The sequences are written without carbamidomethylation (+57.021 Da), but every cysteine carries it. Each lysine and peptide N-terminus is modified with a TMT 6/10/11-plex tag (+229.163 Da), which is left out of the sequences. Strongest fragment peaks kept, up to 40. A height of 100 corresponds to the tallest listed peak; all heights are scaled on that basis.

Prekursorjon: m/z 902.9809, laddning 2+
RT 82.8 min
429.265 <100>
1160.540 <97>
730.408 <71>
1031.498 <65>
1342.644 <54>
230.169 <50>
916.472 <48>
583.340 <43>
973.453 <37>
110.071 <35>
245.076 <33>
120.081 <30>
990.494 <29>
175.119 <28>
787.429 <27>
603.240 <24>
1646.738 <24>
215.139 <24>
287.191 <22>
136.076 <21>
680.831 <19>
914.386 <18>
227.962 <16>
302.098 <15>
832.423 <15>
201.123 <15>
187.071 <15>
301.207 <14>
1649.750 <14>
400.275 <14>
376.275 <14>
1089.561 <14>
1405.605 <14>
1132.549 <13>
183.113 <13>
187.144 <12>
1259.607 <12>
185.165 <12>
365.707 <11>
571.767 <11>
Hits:
1. AQPGFGEDEVTIVLT, 99%
Modifications: only the fixed ones; Precursor mass error: +0.8 ppm; Bond coverage: 9 of 14
Peak identities: 120.081 (Imm-F), 183.113 (internal-VT-H2O), 187.071 (internal-GE), 201.123 (internal-VT), 215.139 (y2-H2O+), 230.169 (intact tag), 245.076 (internal-ED), 301.207 (b1+), 302.098 (internal-GED), 429.265 (b2+), 583.340 (b4+), 603.240 (internal-PGFGED), 730.408 (b5+), 787.429 (b6+), 916.472 (b7+), 1031.498 (b8+), 1132.549 (a9+), 1160.540 (b9+), 1259.607 (b10+), 1342.644 (b11-H2O+)

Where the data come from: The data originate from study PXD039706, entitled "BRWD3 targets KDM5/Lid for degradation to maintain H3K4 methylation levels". The sample was prepared from Drosophila melanogaster. The sample: material: embryos; time: 18-24 h after egg laying; extract: anti-HA immunoprecipitation; mixed conditions: BRWD3-HA IP and Oregon-R control IP, 3 replicates each. The proteins had been digested by trypsin. Instrument: Orbitrap Fusion; fragmentation: HCD.